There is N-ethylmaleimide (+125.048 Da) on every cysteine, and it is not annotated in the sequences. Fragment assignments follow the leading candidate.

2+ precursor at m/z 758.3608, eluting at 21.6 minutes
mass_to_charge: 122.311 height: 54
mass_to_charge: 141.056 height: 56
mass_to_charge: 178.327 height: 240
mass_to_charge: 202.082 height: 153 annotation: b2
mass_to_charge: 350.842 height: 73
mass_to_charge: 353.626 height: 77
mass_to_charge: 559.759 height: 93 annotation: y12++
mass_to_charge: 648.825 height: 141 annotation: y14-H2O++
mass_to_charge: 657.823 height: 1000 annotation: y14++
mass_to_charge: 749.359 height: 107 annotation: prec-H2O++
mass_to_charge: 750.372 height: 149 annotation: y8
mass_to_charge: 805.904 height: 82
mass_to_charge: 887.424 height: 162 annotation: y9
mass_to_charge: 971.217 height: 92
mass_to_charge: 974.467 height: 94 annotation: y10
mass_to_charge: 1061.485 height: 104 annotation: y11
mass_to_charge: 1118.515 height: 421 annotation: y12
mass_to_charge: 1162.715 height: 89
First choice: SNPVGSSHSSGSSAVR (highly likely)
PTMs: none
Formula: C59H98N22O25
Theoretical neutral mass: 1514.7073 Da
Precursor error: -0.2 ppm
Matched intensity: 76%
Protein match: non-specific serine/threonine protein kinase (FGENESH: predicted gene_12.273, A0A0K3CNI5)
Location: 215-230
Taxon: Rhodotorula toruloides
Neutral mass: 1514.707 Da
Specificity: one end was not made by the enzyme
Order taken from the database: S1-N2, P3-V4, S9-R16

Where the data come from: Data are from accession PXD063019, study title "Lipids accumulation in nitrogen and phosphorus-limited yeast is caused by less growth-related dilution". Species listed for the study: Yarrowia lipolytica and Rhodotorula toruloides. Sample conditions: strain: IFO0880; material: cells; method: label-free data-dependent acquisition, Orbitrap Fusion Lumos. The digesting enzyme was trypsin. MS/MS fragmentation: HCD.